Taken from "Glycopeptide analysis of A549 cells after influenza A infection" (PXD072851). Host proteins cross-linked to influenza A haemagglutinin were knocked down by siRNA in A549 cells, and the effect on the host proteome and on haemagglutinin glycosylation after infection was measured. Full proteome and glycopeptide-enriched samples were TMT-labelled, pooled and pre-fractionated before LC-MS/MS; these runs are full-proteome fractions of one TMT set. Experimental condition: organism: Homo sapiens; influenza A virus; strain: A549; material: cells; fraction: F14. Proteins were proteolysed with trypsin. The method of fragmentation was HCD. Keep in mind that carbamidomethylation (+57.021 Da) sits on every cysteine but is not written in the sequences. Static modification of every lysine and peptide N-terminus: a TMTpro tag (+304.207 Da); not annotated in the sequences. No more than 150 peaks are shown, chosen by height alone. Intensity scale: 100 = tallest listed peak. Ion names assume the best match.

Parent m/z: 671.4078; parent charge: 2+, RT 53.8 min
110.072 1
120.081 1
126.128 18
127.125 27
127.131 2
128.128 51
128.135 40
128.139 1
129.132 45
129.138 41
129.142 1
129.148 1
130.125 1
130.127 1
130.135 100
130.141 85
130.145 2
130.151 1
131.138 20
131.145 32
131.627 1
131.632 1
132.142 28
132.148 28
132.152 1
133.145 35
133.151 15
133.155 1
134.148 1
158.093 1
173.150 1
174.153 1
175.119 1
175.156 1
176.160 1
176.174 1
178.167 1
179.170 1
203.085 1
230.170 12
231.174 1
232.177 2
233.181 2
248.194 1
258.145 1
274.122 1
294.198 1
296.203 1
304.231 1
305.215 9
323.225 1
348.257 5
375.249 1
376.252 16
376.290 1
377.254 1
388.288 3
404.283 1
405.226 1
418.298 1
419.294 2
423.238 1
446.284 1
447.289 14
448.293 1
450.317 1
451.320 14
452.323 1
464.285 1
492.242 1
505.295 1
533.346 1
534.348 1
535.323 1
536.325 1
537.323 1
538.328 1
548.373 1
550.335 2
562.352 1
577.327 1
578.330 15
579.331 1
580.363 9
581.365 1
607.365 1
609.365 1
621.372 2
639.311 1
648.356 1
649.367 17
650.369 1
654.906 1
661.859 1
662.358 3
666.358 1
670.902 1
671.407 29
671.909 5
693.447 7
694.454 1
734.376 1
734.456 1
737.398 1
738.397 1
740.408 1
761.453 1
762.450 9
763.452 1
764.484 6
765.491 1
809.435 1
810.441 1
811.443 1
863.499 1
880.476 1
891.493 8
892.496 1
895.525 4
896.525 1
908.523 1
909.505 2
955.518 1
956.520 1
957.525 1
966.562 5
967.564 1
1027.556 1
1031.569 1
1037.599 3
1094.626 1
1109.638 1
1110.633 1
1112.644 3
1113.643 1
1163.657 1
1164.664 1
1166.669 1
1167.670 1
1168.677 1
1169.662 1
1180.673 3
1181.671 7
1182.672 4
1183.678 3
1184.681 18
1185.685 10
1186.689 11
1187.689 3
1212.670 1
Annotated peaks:
mz,ion
451.320,y1 +K
580.363,y2 +E
693.447,y3 +L
764.484,y4 +A
895.525,y5 +M
966.562,y6 +A
376.252,b1 +A
447.289,b2 +A
578.330,b3 +M
649.367,b4 +A
762.450,b5 +L
891.493,b6 +E
562.352,y2-H2O
348.257,a1
419.294,a2
550.335,a3
621.372,a4
734.456,a5
863.499,a6
671.407,p++
203.085,int. AM
274.122,int. AMA
305.215,cleaved tag
126.128,reporter ion
127.125,reporter ion
127.131,reporter ion
128.128,reporter ion
128.135,reporter ion
128.139,reporter ion
129.132,reporter ion
129.138,reporter ion
129.142,reporter ion
130.127,reporter ion
130.135,reporter ion
130.141,reporter ion
130.145,reporter ion
131.138,reporter ion
131.145,reporter ion
132.142,reporter ion
132.148,reporter ion
132.152,reporter ion
133.145,reporter ion
133.151,reporter ion
133.155,reporter ion
134.148,reporter ion
377.254,b1 M+1
448.293,b2 M+1
452.323,y1 M+1
579.331,b3 M+1
581.365,y2 M+1
650.369,b4 M+1
671.909,p++ M+1
694.454,y3 M+1
763.452,b5 M+1
765.491,y4 M+1
892.496,b6 M+1
896.525,y5 M+1
967.564,y6 M+1
Call: AAMALEK, 0.99
Calculated mass: 1340.7983 Da
Bond coverage: 6 of 6
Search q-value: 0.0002
From protein: Ferritin light chain (FTL, P02792)
Organism: Homo sapiens
Precursor neutral mass: 1340.801 Da
Residues whose order the peaks leave open: none